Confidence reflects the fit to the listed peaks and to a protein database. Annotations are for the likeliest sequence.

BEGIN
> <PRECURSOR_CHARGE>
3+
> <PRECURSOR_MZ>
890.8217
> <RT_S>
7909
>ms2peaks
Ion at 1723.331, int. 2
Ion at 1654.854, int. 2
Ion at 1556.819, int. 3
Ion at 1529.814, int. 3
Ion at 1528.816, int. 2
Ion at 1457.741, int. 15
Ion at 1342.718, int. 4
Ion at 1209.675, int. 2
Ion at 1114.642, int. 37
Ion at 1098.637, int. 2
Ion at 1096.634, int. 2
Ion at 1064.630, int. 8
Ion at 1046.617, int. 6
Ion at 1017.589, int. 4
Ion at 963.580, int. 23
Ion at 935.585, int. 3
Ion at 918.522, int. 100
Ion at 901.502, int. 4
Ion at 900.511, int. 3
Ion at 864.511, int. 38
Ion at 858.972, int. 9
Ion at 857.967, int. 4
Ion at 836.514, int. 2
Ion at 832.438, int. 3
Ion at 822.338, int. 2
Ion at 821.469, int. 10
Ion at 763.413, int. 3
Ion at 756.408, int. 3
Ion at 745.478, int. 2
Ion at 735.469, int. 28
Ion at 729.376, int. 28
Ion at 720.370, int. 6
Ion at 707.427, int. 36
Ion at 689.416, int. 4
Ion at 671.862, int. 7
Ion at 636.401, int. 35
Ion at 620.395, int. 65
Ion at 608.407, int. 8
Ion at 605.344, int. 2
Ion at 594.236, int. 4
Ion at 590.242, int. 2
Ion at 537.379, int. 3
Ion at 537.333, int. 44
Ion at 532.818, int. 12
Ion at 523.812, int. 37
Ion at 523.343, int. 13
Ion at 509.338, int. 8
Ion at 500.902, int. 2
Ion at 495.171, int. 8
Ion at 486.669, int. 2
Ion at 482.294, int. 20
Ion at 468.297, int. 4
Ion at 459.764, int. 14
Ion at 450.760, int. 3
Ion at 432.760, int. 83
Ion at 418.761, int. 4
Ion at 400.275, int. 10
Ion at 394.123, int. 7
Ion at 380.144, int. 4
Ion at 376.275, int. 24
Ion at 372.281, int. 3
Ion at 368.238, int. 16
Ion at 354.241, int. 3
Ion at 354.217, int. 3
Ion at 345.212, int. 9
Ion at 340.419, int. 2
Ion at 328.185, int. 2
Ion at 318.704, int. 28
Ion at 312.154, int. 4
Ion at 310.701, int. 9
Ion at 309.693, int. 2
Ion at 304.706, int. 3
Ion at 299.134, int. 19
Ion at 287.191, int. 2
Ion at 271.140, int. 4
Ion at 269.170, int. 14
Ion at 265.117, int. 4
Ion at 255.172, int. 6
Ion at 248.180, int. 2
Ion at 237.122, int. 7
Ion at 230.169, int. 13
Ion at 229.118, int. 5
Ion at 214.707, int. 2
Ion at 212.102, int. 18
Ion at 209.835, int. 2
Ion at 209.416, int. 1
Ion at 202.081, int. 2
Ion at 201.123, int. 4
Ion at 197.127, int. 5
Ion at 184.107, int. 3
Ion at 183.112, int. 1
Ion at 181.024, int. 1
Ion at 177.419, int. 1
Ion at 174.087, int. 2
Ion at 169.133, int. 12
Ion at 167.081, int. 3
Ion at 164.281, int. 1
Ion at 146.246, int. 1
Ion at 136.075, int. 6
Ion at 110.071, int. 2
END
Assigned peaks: 110.071 = Imm-H | 136.075 = Imm-Y | 169.133 = int(VP-CO) | 174.087 = int(NS-CO) | 183.112 = int(VT-H2O) | 184.107 = int(PN-CO) | 197.127 = int(VP) | 201.123 = int(VT) | 202.081 = int(NS) | 212.102 = int(PN) | 229.118 = int(VE) | 230.169 = whole tag | 237.122 = int(TY-CO) | 265.117 = int(TY) | 269.170 = b3^2+ | 287.191 = b1 | 299.134 = int(PNS) | 310.701 = y3^2+ | 312.154 = int(DVP) | 318.704 = b4^2+ | 328.185 = int(VVE) | 345.212 = y4-H2O^2+ | 354.217 = y4^2+ | 368.238 = b5^2+ | 372.281 = a2 | 376.275 = y1 | 380.144 = int(TYD) | 394.123 = int(YDD) | 400.275 = b2 | 432.760 = b6^2+ | 450.760 = y6-H2O^2+ | 459.764 = y6^2+ | 482.294 = b7^2+ | 495.171 = int(TYDD) | 509.338 = a3 | 523.343 = y2 | 523.812 = b8-H2O^2+ | 532.818 = b8^2+ | 537.333 = b3 | 605.344 = b9-H2O^2+ | 608.407 = a4 | 620.395 = y3 | 636.401 = b4 | 671.862 = b10^2+ | 689.416 = y4-H2O | 707.427 = y4 | 720.370 = b11-H2O^2+ | 729.376 = b11^2+ | 735.469 = b5 | 821.469 = y5 | 836.514 = a6 | 864.511 = b6 | 900.511 = y6-H2O | 901.502 = y6-NH3 | 918.522 = y6 | 935.585 = a7 | 963.580 = b7 | 1017.589 = y7 | 1046.617 = b8-H2O | 1064.630 = b8 | 1096.634 = y8-H2O | 1114.642 = y8 | 1209.675 = b9-H2O | 1342.718 = b10 | 1457.741 = b11 | 1528.816 = a12 | 1529.814 = a12 M+1 | 1556.819 = b12
Match: [TMT6plex]-GLHVVEVTYDDVPVPNSPFK[TMT6plex] (confidence 99%)
Mods: a TMT 6/10/11-plex tag on the N-terminus and a TMT 6/10/11-plex tag on K20 | Elemental formula: C118[13C]8H194N26[15N]2O35 | Calculated monoisotopic mass: 2669.4470 Da | Mass error: -1.4 ppm | Intensity explained: 92% | From protein: Calponin-homology (CH) domain-containing protein (FLNB, A0ABI7YC43) | Location: 1300-1319 | Residues whose order the peaks leave open: Y9-D10

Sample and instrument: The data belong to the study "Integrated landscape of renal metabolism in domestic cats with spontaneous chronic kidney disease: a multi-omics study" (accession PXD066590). The sample analysed here came from Felis catus. Experimental condition: material: kidney cortex. Proteins were digested with trypsin. Acquired on Orbitrap Fusion Lumos.